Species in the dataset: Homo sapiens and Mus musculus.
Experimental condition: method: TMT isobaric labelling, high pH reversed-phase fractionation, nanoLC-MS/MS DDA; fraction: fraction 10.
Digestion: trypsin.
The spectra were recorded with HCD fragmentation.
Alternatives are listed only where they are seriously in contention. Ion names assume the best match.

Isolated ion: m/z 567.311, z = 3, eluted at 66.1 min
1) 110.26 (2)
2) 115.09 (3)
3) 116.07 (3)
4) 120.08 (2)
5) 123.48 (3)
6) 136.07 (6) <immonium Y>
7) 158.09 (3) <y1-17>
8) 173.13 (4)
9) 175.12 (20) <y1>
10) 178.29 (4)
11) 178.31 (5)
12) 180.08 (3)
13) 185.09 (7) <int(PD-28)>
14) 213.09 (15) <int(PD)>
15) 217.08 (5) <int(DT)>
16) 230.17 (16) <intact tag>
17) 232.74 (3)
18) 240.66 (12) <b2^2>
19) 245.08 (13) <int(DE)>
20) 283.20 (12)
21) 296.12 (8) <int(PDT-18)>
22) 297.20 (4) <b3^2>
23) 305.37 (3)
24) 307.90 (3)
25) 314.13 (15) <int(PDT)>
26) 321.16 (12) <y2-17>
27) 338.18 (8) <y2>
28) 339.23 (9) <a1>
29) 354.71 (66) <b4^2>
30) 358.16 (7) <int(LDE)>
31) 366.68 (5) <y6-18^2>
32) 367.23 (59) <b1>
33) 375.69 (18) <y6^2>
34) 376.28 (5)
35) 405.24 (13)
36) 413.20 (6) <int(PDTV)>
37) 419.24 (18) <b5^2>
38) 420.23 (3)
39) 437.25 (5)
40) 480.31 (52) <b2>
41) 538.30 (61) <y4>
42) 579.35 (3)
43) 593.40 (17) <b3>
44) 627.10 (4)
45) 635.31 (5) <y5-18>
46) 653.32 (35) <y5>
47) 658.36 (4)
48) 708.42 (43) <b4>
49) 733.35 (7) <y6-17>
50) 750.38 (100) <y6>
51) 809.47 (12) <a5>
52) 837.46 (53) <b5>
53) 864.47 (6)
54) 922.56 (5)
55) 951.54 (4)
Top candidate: (+229.16)-HLLDELPDTVYR
Posterior probability: 99%
Modifications: a TMT 6/10/11-plex tag on the N-terminus
Calculated mass: 1698.9144 Da
Matched intensity: 87%
Residues the ladder does not order: T9-V10